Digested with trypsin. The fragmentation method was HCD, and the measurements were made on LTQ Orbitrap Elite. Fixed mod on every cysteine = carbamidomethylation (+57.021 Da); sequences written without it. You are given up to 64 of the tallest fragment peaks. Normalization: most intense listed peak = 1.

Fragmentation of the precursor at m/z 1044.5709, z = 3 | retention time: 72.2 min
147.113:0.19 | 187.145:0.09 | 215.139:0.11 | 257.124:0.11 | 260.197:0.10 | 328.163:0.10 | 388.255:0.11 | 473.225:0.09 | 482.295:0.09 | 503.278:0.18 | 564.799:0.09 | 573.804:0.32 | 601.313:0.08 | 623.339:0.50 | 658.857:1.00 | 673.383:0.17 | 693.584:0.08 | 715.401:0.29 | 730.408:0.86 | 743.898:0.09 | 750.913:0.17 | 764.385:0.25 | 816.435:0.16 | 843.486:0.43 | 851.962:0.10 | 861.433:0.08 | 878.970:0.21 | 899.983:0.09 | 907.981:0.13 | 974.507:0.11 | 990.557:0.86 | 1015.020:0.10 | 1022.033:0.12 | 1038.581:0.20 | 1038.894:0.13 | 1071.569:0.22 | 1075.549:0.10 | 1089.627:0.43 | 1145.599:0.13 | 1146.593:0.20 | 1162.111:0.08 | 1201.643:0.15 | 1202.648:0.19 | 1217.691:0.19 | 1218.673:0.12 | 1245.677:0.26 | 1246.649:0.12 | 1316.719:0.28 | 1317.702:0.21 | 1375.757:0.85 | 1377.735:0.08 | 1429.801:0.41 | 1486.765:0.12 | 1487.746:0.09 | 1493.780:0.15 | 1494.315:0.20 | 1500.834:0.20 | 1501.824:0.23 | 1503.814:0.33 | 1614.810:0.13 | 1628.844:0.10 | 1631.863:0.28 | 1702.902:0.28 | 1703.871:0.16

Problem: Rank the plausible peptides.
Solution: TIEEKYPLTAVAIAQQGTQVFIGGIDGAIK, probability 0.99

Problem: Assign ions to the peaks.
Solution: 147.11 is y1; 187.15 is a2; 215.14 is b2; 257.12 is internal QQ; 260.20 is y2; 328.16 is internal AQQ; 388.26 is y4; 473.23 is b4; 482.30 is internal PLTAV; 503.28 is y5; 564.80 is b10-H2O^2; 573.80 is b10^2; 601.31 is b5; 623.34 is b11^2; 658.86 is b12^2; 673.38 is y7; 715.40 is b13^2; 730.41 is y8; 743.90 is y15-NH3^2; 750.91 is b14^2; 764.39 is b6; 816.44 is y16^2; 843.49 is y9; 851.96 is y17^2; 861.43 is b7; 878.97 is b16^2; 899.98 is y18-NH3^2; 974.51 is b8; 990.56 is y10; 1022.03 is b19^2; 1038.58 is precursor-H2O^3; 1038.89 is precursor-NH3^3; 1071.57 is b20^2; 1075.55 is b9; 1089.63 is y11; 1146.59 is b10; 1201.64 is b22^2; 1217.69 is y12; 1245.68 is b11; 1316.72 is b12; 1375.76 is y14; 1429.80 is b13; 1486.77 is y15-NH3; 1500.83 is b14; 1503.81 is y15; 1631.86 is y16; 1702.90 is y17